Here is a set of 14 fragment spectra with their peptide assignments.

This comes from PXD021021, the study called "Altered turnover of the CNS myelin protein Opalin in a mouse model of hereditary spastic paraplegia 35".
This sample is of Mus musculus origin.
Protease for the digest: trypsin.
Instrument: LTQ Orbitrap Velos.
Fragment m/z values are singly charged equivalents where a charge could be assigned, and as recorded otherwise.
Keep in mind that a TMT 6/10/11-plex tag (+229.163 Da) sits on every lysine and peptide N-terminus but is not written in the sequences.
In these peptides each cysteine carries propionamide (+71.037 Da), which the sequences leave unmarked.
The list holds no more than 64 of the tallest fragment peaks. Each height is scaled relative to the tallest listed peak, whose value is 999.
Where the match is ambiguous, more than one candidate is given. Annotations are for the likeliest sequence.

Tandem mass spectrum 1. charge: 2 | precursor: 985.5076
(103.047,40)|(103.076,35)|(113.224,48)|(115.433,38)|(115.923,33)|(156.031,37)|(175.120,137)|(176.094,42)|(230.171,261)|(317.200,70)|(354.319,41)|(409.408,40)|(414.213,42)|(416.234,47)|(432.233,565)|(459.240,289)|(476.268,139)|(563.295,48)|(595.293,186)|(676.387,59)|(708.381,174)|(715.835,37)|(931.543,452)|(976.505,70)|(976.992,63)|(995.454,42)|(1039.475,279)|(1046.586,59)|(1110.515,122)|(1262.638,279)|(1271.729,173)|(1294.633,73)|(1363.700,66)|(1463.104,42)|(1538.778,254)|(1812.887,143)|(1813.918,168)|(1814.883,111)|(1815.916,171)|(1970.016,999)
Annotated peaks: 175.120 (y1+) | 476.268 (y4+) | 676.387 (y6+) | 931.543 (y9+) | 1262.638 (y12+) | 1538.778 (y14+) | 317.200 (b1+) | 432.233 (b2+) | 595.293 (b3+) | 708.381 (b4+) | 1039.475 (b7+) | 1110.515 (b8+) | 1294.633 (b10+) | 459.240 (y4-NH3+) | 414.213 (b2-H2O+) | 976.505 (p-H2O++) | 976.992 (p-NH3++) | 1970.016 (p+) | 230.171 (cleaved tag)
Proposed sequence: SDYISEDALASLPGFR [0.98]

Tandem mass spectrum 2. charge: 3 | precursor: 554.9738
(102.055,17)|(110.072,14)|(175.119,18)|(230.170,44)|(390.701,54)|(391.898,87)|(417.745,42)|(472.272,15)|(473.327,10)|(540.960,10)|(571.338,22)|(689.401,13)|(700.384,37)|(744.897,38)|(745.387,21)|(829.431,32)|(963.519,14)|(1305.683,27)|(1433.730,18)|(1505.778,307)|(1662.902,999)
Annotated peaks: 175.119 (y1+) | 417.745 (y4++) | 963.519 (y5+) | 1305.683 (y9+) | 472.272 (b3+) | 571.338 (b4+) | 700.384 (b5+) | 829.431 (b6+) | 744.897 (b9++) | 689.401 (y3-NH3+) | 1662.902 (p+) | 102.055 (imm. E) | 230.170 (cleaved tag)
Proposed sequence: QGGVEEQCKR [0.90]

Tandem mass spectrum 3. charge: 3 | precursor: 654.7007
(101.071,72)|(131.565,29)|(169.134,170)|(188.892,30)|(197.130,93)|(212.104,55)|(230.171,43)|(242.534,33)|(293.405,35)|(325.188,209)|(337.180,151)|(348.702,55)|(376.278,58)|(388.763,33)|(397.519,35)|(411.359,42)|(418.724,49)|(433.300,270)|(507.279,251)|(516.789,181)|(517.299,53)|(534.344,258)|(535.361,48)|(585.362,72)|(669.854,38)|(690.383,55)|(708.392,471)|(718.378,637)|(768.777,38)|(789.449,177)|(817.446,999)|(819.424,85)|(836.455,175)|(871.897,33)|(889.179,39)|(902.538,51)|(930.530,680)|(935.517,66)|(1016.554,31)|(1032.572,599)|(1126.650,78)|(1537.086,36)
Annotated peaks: 376.278 (y1+) | 433.300 (y2+) | 534.344 (y3+) | 708.392 (y4+) | 836.455 (y5+) | 418.724 (y5++) | 935.517 (y6+) | 1032.572 (y7+) | 516.789 (y7++) | 507.279 (b2+) | 718.378 (b4+) | 817.446 (b5+) | 930.530 (b6+) | 1126.650 (b8+) | 690.383 (y4-H2O+) | 819.424 (y5-NH3+) | 789.449 (a5+) | 902.538 (a6+) | 169.134 (int PV-CO) | 197.130 (int PV) | 212.104 (int NP) | 325.188 (int PVQ) | 101.071 (imm. Q) | 230.171 (cleaved tag)
Proposed sequence: YNPNVLPVQCTGK [0.99]

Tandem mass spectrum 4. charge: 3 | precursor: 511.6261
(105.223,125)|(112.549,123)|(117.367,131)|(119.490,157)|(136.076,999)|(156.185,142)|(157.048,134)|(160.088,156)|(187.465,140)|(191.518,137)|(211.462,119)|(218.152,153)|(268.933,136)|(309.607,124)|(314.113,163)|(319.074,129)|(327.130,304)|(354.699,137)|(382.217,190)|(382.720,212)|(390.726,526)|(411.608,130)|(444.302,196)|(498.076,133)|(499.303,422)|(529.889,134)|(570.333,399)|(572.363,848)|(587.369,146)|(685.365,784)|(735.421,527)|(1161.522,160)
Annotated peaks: 499.303 (y5+) | 570.333 (y6+) | 685.365 (y7+) | 444.302 (b2+) | 572.363 (b3+) | 735.421 (b4+) | 390.726 (y8-H2O++) | 136.076 (imm. Y)
Proposed sequence: ITQYLDAGGIPR [0.99]

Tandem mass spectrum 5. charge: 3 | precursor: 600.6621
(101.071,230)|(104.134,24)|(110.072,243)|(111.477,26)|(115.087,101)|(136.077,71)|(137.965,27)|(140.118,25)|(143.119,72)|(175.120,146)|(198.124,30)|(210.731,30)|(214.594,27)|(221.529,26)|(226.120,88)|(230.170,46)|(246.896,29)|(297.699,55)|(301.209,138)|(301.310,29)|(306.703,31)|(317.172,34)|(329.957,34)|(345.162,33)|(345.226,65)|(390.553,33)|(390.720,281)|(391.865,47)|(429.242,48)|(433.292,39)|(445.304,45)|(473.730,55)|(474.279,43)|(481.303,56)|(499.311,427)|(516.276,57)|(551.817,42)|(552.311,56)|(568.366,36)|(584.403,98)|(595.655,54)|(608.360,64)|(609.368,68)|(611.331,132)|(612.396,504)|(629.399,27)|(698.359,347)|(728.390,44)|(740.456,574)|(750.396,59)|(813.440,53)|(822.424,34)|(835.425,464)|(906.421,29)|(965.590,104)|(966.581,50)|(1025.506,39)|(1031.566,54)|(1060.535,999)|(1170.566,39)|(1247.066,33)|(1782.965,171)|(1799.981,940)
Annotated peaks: 175.120 (y1+) | 345.226 (y3+) | 611.331 (y5+) | 698.359 (y6+) | 835.425 (y7+) | 1060.535 (y9+) | 750.396 (y13++) | 301.209 (b1+) | 499.311 (b3+) | 612.396 (b4+) | 740.456 (b5+) | 551.817 (b8++) | 728.390 (b11++) | 813.440 (b13++) | 473.730 (y8-NH3++) | 481.303 (b3-H2O+) | 584.403 (a4+) | 1799.981 (p+) | 198.124 (int QP-CO) | 226.120 (int QP) | 101.071 (imm. Q) | 110.072 (imm. H) | 230.170 (cleaved tag)
Proposed sequence: APTIQPQHSHEAVR [0.99]

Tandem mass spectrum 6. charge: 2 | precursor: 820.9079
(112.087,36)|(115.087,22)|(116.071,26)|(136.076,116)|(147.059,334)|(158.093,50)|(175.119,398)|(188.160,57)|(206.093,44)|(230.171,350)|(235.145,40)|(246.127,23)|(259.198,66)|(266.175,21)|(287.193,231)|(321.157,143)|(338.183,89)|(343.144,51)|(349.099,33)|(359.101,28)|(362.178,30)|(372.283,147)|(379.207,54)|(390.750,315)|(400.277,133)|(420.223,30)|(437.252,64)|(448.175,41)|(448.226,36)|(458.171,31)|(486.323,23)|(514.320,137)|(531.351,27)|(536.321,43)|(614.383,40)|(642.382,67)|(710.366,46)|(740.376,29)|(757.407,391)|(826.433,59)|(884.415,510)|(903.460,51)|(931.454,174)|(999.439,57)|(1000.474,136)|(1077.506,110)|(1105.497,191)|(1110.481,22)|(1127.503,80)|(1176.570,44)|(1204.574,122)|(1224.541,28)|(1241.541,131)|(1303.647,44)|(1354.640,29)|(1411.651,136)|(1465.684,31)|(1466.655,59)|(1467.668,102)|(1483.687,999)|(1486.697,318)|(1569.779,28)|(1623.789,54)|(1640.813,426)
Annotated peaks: 175.119 (y1+) | 338.183 (y2+) | 437.252 (y3+) | 536.321 (y4+) | 710.366 (y5+) | 884.415 (y6+) | 999.439 (y7+) | 1127.503 (y8+) | 1241.541 (y9+) | 1354.640 (y10+) | 287.193 (b1+) | 400.277 (b2+) | 514.320 (b3+) | 642.382 (b4+) | 757.407 (b5+) | 931.454 (b6+) | 1105.497 (b7+) | 1204.574 (b8+) | 1303.647 (b9+) | 158.093 (y1-NH3+) | 321.157 (y2-NH3+) | 420.223 (y3-NH3+) | 1110.481 (y8-NH3+) | 740.376 (b5-NH3+) | 259.198 (a1+) | 372.283 (a2+) | 486.323 (a3+) | 614.383 (a4+) | 903.460 (a6+) | 1077.506 (a7+) | 1176.570 (a8+) | 1640.813 (p+) | 349.099 (int CC) | 112.087 (imm. R-NH3) | 136.076 (imm. Y) | 230.171 (cleaved tag)
Proposed sequence: GLNQDCCVVYR [0.99]

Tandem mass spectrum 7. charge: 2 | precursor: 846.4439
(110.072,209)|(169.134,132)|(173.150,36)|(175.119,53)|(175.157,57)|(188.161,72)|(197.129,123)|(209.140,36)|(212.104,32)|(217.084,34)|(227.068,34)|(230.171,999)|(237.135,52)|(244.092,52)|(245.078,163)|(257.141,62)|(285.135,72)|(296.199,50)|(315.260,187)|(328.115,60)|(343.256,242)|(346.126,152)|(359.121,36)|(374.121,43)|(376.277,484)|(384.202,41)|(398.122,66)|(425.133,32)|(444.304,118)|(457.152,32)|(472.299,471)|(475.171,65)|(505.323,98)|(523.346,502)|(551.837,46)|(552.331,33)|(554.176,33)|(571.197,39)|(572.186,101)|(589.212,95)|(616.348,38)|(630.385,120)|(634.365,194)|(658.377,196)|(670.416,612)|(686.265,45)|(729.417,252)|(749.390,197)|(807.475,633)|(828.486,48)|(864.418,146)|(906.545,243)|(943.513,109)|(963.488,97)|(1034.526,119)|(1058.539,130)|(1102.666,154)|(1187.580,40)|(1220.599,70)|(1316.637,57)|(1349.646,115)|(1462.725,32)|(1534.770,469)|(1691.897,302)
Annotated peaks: 376.277 (y1+) | 505.323 (y2+) | 634.365 (y3+) | 749.390 (y4+) | 864.418 (y5+) | 963.488 (y6+) | 1034.526 (y7+) | 1220.599 (y8+) | 1349.646 (y9+) | 343.256 (b1+) | 472.299 (b2+) | 658.377 (b3+) | 729.417 (b4+) | 828.486 (b5+) | 943.513 (b6+) | 1058.539 (b7+) | 1187.580 (b8+) | 1316.637 (b9+) | 616.348 (y3-H2O+) | 315.260 (a1+) | 444.304 (a2+) | 630.385 (a3+) | 1691.897 (p+) | 374.121 (int DEE) | 230.171 (cleaved tag)
Proposed sequence: LEWAVDDEEK [0.90]

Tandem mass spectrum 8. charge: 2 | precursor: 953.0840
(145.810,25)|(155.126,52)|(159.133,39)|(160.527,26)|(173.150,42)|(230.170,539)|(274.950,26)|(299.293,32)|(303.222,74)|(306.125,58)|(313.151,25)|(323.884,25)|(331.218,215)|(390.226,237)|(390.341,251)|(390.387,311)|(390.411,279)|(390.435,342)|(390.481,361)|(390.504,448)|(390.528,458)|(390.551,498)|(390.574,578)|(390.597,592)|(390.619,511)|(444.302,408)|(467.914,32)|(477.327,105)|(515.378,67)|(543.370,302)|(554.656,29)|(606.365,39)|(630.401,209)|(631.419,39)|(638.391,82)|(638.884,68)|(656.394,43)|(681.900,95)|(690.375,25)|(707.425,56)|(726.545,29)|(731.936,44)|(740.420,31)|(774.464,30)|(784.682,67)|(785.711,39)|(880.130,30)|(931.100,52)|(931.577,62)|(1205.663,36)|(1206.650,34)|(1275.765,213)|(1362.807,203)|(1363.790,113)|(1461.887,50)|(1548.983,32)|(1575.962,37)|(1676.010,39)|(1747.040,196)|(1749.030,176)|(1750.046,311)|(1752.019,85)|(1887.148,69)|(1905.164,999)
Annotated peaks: 477.327 (y2+) | 606.365 (y3+) | 707.425 (y4+) | 1275.765 (y7+) | 638.391 (y7++) | 1362.807 (y8+) | 681.900 (y8++) | 1461.887 (y9+) | 331.218 (b1+) | 444.302 (b2+) | 543.370 (b3+) | 630.401 (b4+) | 690.375 (y4-NH3+) | 303.222 (a1+) | 515.378 (a3+) | 1905.164 (p+) | 656.394 (int SPNK) | 230.170 (cleaved tag)
Proposed sequence: TLVSPNKTETK [0.99]

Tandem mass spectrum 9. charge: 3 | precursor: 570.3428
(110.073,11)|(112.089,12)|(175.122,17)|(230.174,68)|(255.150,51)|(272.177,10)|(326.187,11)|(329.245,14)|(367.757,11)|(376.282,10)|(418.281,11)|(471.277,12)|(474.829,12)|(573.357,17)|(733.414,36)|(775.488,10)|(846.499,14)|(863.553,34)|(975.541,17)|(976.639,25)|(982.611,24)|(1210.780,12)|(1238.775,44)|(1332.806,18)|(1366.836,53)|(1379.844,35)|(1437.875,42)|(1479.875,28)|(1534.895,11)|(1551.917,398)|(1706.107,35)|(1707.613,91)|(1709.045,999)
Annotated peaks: 175.122 (y1+) | 272.177 (y2+) | 471.277 (y4+) | 733.414 (y6+) | 846.499 (y7+) | 975.541 (y8+) | 1332.806 (y9+) | 367.757 (b2++) | 863.553 (b3+) | 976.639 (b4+) | 1238.775 (b6+) | 1366.836 (b7+) | 1437.875 (b8+) | 255.150 (y2-NH3+) | 326.187 (y3-NH3+) | 1210.780 (a6+) | 1709.045 (p+) | 112.089 (imm. R-NH3) | 230.174 (cleaved tag)
Proposed sequence: FKEIYVQAPR [0.99]

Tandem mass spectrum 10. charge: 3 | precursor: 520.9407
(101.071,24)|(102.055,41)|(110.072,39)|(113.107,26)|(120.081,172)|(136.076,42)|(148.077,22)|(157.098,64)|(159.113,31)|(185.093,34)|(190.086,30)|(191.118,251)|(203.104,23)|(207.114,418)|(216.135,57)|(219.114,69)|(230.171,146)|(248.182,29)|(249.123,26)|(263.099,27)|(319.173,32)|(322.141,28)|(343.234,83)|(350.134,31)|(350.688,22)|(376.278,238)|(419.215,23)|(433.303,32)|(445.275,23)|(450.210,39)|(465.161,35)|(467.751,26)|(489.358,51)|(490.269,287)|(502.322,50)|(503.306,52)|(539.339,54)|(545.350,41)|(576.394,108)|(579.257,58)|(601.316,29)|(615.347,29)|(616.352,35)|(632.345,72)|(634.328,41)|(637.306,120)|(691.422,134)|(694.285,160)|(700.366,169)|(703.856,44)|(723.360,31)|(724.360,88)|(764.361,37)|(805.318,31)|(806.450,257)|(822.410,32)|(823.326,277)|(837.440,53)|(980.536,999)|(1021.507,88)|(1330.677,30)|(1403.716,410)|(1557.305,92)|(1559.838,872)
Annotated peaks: 700.366 (y6+) | 350.688 (y6++) | 503.306 (b3+) | 632.345 (b4+) | 101.071 (imm. Q) | 102.055 (imm. E) | 230.171 (cleaved tag)
Proposed sequence: SSVETQPAEEVR [0.90]

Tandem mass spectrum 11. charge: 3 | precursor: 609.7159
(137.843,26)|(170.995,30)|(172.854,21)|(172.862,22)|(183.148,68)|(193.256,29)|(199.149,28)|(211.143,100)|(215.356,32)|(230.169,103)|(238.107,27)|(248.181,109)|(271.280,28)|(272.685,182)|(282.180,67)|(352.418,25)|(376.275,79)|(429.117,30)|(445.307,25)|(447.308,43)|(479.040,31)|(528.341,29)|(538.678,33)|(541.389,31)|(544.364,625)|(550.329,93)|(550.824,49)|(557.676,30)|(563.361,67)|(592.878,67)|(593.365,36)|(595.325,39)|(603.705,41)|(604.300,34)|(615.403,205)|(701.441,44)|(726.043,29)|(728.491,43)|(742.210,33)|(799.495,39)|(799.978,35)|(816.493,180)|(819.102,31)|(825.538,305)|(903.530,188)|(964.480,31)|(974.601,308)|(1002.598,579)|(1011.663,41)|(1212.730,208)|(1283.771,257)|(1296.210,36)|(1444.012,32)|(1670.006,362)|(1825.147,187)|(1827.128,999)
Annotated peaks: 376.275 (y1+) | 447.308 (y2+) | 544.364 (y3+) | 272.685 (y3++) | 615.403 (y4+) | 728.491 (y5+) | 825.538 (y6+) | 816.493 (b3+) | 903.530 (b4+) | 1002.598 (b5+) | 550.329 (b6++) | 1212.730 (b7+) | 1283.771 (b8+) | 974.601 (a5+) | 603.705 (p-H2O+++) | 1827.128 (p+) | 183.148 (int PL-CO) | 211.143 (int PL) | 282.180 (int PLA) | 230.169 (cleaved tag)
Proposed sequence: NKDSVPLAPAK [0.99]

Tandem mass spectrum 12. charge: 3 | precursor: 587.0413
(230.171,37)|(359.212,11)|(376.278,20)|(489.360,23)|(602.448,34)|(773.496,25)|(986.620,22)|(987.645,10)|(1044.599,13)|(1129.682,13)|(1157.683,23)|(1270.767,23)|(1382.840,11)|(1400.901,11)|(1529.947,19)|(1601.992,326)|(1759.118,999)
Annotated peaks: 376.278 (y1+) | 489.360 (y2+) | 602.448 (y3+) | 359.212 (b1+) | 773.496 (b3+) | 1044.599 (b5+) | 1157.683 (b6+) | 1270.767 (b7+) | 1129.682 (a6+) | 1759.118 (p+) | 230.171 (cleaved tag)
Proposed sequence: EGKPCIIIK [0.90]

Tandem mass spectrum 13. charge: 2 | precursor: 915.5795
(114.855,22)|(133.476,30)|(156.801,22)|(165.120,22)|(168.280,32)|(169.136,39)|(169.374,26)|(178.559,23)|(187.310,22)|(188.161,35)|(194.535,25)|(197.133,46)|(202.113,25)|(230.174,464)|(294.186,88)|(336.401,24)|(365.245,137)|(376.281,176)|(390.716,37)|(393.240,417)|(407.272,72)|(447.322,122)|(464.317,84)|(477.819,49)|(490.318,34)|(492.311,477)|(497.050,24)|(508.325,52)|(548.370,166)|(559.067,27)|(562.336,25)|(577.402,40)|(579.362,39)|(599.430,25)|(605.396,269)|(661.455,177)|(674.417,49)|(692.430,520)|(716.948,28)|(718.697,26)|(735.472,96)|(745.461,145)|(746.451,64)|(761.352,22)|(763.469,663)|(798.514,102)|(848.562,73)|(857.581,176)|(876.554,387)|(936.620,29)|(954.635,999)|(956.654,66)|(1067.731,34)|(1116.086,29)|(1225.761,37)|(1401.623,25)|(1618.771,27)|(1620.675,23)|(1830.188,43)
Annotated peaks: 376.281 (y1+) | 447.322 (y2+) | 548.370 (y3+) | 661.455 (y4+) | 857.581 (y6+) | 954.635 (y7+) | 477.819 (y7++) | 393.240 (b1+) | 492.311 (b2+) | 605.396 (b3+) | 692.430 (b4+) | 763.469 (b5+) | 876.554 (b6+) | 936.620 (y7-H2O+) | 674.417 (b4-H2O+) | 745.461 (b5-H2O+) | 365.245 (a1+) | 464.317 (a2+) | 577.402 (a3+) | 735.472 (a5+) | 848.562 (a6+) | 1830.188 (p+) | 169.136 (int PV-CO) | 197.133 (int PV) | 294.186 (int PPV) | 407.272 (int IPPV) | 508.325 (int PPVLT) | 579.362 (int PPVLTA) | 230.174 (cleaved tag)
Proposed sequence: YVISAIPPVLTAK [0.99]

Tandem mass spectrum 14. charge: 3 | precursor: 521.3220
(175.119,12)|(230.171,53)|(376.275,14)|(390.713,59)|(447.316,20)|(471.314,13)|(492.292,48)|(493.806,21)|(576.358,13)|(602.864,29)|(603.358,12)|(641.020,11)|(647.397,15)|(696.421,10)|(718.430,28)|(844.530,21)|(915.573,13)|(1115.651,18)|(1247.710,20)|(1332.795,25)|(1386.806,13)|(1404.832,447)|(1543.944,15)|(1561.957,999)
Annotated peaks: 376.275 (y1+) | 447.316 (y2+) | 576.358 (y3+) | 647.397 (y4+) | 718.430 (y5+) | 602.864 (y7++) | 844.530 (b3+) | 915.573 (b4+) | 493.806 (b5++) | 1115.651 (b6+) | 1561.957 (p+) | 230.171 (cleaved tag)
Proposed sequence: QKEAAEAK [0.90]